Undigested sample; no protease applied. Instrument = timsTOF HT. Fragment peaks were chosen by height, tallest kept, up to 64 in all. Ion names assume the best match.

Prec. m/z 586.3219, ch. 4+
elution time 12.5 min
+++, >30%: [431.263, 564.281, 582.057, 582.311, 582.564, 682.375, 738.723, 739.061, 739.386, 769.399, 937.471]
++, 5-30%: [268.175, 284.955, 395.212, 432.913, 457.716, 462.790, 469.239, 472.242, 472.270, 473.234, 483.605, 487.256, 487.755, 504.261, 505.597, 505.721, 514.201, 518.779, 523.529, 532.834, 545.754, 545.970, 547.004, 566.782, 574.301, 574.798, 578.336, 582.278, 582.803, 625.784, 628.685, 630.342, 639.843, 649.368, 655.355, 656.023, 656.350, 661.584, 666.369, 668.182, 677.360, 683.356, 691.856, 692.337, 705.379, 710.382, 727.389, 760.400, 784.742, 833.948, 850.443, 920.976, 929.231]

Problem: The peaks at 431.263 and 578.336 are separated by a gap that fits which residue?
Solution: The two peaks differ by 147.073; this matches phenylalanine (F), residue mass 147.068.

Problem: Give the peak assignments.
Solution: 431.263 (y4+), 578.336 (y5+ +F), 649.368 (y6+ +A), 850.443 (y9+ +GGS), 937.471 (y10+ +S), 469.239 (y10++), 682.375 (y14++), 769.399 (y16++ +SS), 655.355 (y20+++), 738.723 (y22+++ +SY), 564.281 (b5+), 677.360 (b6+ +L), 518.779 (b10++), 582.803 (b11++ +Q), 760.400 (y16-H2O++), 574.301 (b11-NH3++), 630.342 (b12-H2O++), 582.057 (precursor-NH3++++), 574.798 (b11-NH3++ isotope), 582.311 (precursor-NH3++++ isotope), 739.061 (y22+++ isotope)

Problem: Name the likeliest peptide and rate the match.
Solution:
#1 KSYGQLKSSGQLKSGGSAFGQVK (prob. 99%)